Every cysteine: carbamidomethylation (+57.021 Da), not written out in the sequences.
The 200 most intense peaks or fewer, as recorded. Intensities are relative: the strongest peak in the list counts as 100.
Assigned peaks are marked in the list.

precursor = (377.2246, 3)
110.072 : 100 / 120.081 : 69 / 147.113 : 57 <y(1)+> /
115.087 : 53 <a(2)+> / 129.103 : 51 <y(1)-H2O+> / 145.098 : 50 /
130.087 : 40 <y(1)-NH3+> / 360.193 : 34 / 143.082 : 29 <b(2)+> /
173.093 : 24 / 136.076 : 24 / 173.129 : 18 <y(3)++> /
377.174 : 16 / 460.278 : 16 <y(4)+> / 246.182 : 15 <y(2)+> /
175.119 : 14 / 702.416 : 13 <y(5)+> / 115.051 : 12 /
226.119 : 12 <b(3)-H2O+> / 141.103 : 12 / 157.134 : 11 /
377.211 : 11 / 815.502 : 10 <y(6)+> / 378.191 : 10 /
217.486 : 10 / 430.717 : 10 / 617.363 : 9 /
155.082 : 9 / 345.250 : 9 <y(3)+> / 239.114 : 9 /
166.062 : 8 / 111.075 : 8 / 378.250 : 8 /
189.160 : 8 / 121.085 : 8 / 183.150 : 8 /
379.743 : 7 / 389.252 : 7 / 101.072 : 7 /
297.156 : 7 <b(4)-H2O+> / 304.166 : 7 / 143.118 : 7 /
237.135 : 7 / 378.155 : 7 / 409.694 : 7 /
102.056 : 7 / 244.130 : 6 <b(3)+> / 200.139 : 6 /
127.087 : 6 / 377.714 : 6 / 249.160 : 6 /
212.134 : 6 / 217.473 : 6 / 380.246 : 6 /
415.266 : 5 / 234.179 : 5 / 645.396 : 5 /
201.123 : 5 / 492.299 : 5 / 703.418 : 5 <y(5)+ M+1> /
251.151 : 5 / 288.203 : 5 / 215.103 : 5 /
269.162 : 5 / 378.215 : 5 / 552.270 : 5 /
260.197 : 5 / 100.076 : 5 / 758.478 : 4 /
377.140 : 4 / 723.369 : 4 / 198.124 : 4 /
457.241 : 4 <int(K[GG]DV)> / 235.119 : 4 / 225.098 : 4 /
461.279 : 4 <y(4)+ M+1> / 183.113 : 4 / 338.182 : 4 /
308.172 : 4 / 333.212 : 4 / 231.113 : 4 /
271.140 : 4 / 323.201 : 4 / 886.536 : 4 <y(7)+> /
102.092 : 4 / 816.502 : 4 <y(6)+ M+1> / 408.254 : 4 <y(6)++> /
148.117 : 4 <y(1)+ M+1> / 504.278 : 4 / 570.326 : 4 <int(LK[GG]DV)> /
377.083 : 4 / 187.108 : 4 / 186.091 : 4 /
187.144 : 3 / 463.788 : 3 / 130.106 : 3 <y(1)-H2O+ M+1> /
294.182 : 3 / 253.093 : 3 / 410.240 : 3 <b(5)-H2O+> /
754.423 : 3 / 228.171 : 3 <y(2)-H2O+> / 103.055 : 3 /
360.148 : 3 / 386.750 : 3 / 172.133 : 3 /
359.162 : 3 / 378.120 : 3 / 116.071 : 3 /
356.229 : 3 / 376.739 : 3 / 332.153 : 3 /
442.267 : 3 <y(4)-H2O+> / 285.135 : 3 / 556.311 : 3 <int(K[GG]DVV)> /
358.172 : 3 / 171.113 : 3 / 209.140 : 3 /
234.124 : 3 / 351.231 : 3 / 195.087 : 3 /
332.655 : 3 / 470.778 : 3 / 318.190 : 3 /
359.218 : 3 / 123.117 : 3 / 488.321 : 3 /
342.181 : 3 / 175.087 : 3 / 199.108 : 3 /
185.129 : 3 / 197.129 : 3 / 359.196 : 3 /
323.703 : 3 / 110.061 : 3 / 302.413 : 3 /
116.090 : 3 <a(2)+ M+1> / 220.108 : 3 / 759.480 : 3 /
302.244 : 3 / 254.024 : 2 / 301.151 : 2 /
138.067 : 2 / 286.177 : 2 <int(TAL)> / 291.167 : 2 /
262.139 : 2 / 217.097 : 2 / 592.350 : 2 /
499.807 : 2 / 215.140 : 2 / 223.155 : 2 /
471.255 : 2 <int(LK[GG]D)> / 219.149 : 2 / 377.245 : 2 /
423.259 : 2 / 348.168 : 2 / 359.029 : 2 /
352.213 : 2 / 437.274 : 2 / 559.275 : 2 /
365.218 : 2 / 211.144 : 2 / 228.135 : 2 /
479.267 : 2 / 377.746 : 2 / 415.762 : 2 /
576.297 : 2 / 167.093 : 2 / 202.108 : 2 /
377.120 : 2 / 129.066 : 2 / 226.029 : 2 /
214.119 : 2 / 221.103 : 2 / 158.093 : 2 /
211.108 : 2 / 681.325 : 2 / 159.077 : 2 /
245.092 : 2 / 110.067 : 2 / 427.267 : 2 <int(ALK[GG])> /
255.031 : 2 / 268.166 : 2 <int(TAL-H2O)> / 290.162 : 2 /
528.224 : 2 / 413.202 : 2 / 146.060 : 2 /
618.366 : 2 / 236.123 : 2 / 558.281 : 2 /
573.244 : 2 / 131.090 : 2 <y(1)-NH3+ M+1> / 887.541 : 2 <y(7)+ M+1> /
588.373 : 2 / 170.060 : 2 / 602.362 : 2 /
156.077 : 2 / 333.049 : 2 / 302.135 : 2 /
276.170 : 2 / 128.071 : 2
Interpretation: AATALK[GG]DVVK [high]
Modified residues: a diglycine remnant of ubiquitin on K6; Chemical formula: C49H88N14O16; Share of listed intensity explained: 30%; Bond coverage: 8 of 9; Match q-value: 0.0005; Protein: Protein disulfide-isomerase A6 (PDIA6, Q15084); Protein positions: 68-77; Protein's organism: Homo sapiens; Order not fixed by the main ion series: none

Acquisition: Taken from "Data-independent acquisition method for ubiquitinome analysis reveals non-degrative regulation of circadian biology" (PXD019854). This sample is of Homo sapiens origin. Conditions of this sample: strain: U2OS; material: cells; treatment: MG132 (proteasome inhibitor); dose: 10 µM; time: 4 h; medium: DMEM with 10% fetal bovine serum; extract: diGly (K-ε-GG) antibody enrichment; fraction: pool P2. Protease for the digest: trypsin. Instrument: Q Exactive (fragmentation by HCD).